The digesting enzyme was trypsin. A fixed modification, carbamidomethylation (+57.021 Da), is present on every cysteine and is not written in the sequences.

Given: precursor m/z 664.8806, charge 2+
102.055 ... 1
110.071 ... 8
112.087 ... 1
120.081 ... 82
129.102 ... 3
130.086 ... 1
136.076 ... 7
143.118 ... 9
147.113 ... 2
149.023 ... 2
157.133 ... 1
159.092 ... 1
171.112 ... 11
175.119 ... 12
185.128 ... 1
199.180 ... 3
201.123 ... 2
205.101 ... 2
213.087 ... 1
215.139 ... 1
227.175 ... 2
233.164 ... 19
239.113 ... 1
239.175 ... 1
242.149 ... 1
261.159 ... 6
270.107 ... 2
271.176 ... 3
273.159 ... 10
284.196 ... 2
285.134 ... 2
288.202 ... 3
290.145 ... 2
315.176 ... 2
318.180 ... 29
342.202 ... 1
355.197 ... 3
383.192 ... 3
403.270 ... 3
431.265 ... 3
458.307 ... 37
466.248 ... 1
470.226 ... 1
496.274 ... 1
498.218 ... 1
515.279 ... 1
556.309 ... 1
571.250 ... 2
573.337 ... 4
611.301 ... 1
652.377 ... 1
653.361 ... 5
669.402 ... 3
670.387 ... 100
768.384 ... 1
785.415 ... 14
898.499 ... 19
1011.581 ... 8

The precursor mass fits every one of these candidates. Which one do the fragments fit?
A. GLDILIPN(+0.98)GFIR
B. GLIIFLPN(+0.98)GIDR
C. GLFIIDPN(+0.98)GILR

Option C. Number of matched b and y ions: 3 for A, 5 for B and 11 for C.

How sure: very high, 98%
Peak identities:
670.39: y6
120.08: immonium F
458.31: y4
318.18: b3
898.50: y8
233.16: internal-LF-CO
785.42: y7
175.12: y1
171.11: b2
143.12: a2
1011.58: y9
261.16: internal-LF
653.36: y6-NH3
573.34: y5
199.18: internal-II-CO
431.27: b4
403.27: a4
383.19: internal-PN(+0.98)GI
271.18: y2-NH3
288.20: y2
284.20: internal-GIL
270.11: internal-PN(+0.98)G
227.18: internal-II
213.09: internal-DP
556.31: y5-NH3
768.38: y7-NH3
496.27: internal-PN(+0.98)GIL
112.09: immonium R-NH3
342.20: internal-IID